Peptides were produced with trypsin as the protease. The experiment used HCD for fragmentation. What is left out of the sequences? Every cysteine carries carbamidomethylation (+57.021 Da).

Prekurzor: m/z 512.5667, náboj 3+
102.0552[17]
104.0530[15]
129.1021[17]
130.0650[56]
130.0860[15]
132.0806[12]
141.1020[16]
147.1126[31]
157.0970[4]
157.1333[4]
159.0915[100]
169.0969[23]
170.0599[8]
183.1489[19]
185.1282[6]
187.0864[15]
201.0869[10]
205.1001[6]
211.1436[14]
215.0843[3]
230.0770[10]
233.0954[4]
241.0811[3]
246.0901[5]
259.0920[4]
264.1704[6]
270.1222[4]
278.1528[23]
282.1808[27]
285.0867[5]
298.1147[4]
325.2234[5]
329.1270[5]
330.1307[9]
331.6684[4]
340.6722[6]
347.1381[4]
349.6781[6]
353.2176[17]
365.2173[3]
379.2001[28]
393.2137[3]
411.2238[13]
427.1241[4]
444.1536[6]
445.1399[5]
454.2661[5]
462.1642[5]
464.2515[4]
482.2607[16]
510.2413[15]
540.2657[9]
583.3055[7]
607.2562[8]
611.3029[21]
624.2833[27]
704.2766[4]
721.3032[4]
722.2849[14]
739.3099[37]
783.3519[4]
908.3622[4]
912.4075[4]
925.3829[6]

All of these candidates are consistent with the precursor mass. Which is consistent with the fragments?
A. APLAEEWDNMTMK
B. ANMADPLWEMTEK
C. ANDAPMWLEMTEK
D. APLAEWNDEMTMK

The answer is A.

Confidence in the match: 99%
Peak labels:
| m/z | ion |
|---|---|
| 102.0552 | Imm-E |
| 104.0530 | Imm-M |
| 129.1021 | y1-H2O |
| 130.0860 | y1-NH3 |
| 141.1020 | a2 |
| 147.1126 | y1 |
| 157.1333 | internal-LA-CO |
| 159.0915 | Imm-W |
| 169.0969 | b2 |
| 183.1489 | internal-PL-CO |
| 185.1282 | internal-LA |
| 201.0869 | internal-AE |
| 205.1001 | internal-MT-CO |
| 211.1436 | internal-PL |
| 215.0843 | internal-MT-H2O |
| 230.0770 | internal-DN |
| 233.0954 | internal-MT |
| 241.0811 | internal-EE-H2O |
| 246.0901 | internal-NM |
| 259.0920 | internal-EE |
| 264.1704 | b3-H2O |
| 278.1528 | y2 |
| 282.1808 | b3 |
| 325.2234 | a4 |
| 329.1270 | internal-NMT-H2O |
| 330.1307 | internal-AEE |
| 347.1381 | internal-NMT |
| 353.2176 | b4 |
| 379.2001 | y3 |
| 411.2238 | internal-PLAE |
| 454.2661 | a5 |
| 462.1642 | internal-DNMT |
| 464.2515 | b5-H2O |
| 482.2607 | b5 |
| 510.2413 | y4 |
| 540.2657 | internal-PLAEE |
| 583.3055 | a6 |
| 607.2562 | y5-NH3 |
| 611.3029 | b6 |
| 624.2833 | y5 |
| 721.3032 | y6-H2O |
| 722.2849 | y6-NH3 |
| 739.3099 | y6 |
| 908.3622 | y7-NH3 |
| 912.4075 | b8 |
| 925.3829 | y7 |